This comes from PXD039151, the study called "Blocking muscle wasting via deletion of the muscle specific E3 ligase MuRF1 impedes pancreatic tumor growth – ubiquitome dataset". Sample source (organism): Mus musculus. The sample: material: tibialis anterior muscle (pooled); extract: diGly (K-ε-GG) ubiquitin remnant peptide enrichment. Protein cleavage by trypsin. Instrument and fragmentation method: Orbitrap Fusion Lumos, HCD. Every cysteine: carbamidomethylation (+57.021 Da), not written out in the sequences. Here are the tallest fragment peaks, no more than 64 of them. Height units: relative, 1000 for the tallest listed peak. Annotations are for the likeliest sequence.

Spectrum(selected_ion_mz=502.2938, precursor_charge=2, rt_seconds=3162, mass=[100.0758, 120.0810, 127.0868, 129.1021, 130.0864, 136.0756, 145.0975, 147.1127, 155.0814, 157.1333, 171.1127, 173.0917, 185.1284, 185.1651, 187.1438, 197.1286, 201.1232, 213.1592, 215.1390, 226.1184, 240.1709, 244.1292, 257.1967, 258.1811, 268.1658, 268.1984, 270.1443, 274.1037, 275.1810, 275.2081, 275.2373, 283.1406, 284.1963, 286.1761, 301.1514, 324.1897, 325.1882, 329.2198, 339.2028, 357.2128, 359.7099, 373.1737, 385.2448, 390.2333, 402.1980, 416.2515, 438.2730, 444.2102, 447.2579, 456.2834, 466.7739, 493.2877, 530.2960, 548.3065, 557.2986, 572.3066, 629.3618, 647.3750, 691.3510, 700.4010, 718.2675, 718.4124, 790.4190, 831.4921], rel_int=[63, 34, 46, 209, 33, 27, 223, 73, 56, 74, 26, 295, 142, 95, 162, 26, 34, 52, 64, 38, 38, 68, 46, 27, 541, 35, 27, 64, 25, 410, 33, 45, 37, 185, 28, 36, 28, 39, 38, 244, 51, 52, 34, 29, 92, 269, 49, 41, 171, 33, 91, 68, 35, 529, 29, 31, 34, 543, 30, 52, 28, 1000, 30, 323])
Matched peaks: 129.1021 y1-H2O, 130.0864 y1-NH3, 145.0975 a2, 147.1127 y1, 155.0814 b2-H2O, 157.1333 internal-IA-CO, 171.1127 internal-AV, 173.0917 b2, 185.1284 internal-IA, 187.1438 internal-TI-CO, 197.1286 internal-TI-H2O, 201.1232 internal-VT, 215.1390 internal-TI, 244.1292 internal-DK, 257.1967 y2-H2O, 258.1811 a3, 268.1658 b3-H2O, 274.1037 internal-TGD, 275.2081 y2, 284.1963 internal-IAV, 286.1761 b3, 301.1514 internal-GDK, 324.1897 y6++, 329.2198 a4, 339.2028 b4-H2O, 357.2128 b4, 359.7099 y7++, 373.1737 internal-VTGD, 385.2448 internal-TIAV, 390.2333 y3, 402.1980 internal-TGDK, 416.2515 y8++, 438.2730 b5-H2O, 447.2579 y4, 456.2834 b5, 466.7739 y9++, 493.2877 precursor-H2O++, 530.2960 y5-H2O, 548.3065 y5, 629.3618 y6-H2O, 647.3750 y6, 700.4010 y7-H2O, 718.4124 y7, 831.4921 y8
Proposed peptide: ATIAVTGDKK
Conf.: 99%
Matched intensity: 90%
Bonds covered: 9 of 9
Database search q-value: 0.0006
Cleavage: one end was not made by the enzyme